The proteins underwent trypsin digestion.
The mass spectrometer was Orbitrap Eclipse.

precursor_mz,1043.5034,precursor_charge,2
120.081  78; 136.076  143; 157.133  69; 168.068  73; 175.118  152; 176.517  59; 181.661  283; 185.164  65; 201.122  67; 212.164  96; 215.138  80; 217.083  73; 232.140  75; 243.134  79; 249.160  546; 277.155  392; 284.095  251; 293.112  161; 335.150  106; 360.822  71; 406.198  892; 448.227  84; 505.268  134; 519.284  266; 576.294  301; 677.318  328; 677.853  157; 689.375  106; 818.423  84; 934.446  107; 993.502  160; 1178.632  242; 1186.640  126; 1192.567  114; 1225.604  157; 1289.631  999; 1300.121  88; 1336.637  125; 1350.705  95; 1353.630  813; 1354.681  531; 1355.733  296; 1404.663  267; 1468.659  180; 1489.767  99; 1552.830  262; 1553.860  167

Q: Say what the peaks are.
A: 120.081 = imm. F, 136.076 = imm. Y, 175.118 = y_1, 215.138 = int(EL-CO), 243.134 = int(EL), 249.160 = a_2, 277.155 = b_2, 293.112 = int(YE), 335.150 = y_2, 406.198 = b_3, 505.268 = int(YELV), 519.284 = b_4, 576.294 = y_5, 677.318 = y_12 2+, 689.375 = y_6, 818.423 = y_7, 1289.631 = y_12-CH4SO, 1353.630 = y_12, 1404.663 = y_13-CH4SO, 1468.659 = y_13

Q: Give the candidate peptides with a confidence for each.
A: IYELVDPGSFM[Oxidation]EIGALC[Carbamidomethyl]R
Match confidence: 0.99
Also possible: nothing close